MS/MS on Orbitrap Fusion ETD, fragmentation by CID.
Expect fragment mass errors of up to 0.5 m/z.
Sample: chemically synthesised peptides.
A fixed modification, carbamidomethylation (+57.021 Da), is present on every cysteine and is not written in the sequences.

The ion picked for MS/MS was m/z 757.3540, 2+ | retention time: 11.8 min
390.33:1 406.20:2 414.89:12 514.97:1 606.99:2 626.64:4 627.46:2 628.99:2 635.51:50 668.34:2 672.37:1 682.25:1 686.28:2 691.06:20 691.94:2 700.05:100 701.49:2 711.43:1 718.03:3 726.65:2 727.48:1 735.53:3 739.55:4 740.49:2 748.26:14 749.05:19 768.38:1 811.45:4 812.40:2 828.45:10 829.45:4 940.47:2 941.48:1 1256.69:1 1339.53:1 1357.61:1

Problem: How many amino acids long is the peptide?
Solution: Residues: 14.

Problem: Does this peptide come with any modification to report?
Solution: None to report.

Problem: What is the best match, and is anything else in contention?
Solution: DEGPSAEGPQRNTR, probability 99%

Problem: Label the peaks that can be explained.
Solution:
| m/z | ion |
|---|---|
| 414.89 | y7(2+) |
| 635.51 | y12(2+) |
| 686.28 | b7 |
| 691.06 | y13-18(2+) |
| 700.05 | y13(2+) |
| 748.26 | precursor-18(2+) |
| 811.45 | y7-17 |
| 812.40 | y7-17 isotope |
| 828.45 | y7 |
| 829.45 | y7 isotope |

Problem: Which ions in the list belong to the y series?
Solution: y7, y12 and y13.